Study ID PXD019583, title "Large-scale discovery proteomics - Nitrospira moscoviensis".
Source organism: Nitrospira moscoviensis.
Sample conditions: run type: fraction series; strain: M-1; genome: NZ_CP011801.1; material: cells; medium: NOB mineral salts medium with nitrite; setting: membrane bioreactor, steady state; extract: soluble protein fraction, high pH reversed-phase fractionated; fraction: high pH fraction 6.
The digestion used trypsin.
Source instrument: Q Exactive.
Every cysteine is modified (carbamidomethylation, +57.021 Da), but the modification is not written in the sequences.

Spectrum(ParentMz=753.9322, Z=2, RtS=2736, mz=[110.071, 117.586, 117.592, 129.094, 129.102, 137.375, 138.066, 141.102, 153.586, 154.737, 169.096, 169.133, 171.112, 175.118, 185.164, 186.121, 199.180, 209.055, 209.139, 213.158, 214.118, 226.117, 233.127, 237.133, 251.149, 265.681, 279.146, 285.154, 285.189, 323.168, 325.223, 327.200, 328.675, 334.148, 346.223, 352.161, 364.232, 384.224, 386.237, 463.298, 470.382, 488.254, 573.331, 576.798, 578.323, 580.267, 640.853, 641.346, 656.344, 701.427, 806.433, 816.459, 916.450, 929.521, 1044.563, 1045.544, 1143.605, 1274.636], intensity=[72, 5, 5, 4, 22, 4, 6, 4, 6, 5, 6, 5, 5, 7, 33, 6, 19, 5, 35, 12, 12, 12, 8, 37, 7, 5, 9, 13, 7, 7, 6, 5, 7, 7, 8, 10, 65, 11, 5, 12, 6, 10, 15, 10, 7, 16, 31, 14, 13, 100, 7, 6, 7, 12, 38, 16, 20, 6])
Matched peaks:
ion	m/z
y6+	701.427
immonium H	110.071
b3+	364.232
y9+	1044.563
int(HV)	237.133
int(HV-CO)	209.139
y11++	640.853
y1-H2O+	129.102
a2+	199.180
b4+	463.298
y8+	929.521
int(HVD)	352.161
b3-H2O+	346.223
b7+	806.433
b5+	578.323
int(IH)	251.149
y7+	816.459
Candidate: IIHVDIDPTSIRK
Est. probability: 99%
Molecular formula: C67H115N19O20
Precursor error: -4.5 ppm
Intensity explained: 57%
Source protein: Acetolactate synthase (ilvI, A0A0K2G8J7)
Species: Nitrospira moscoviensis
Neutral mass: 1505.850 Da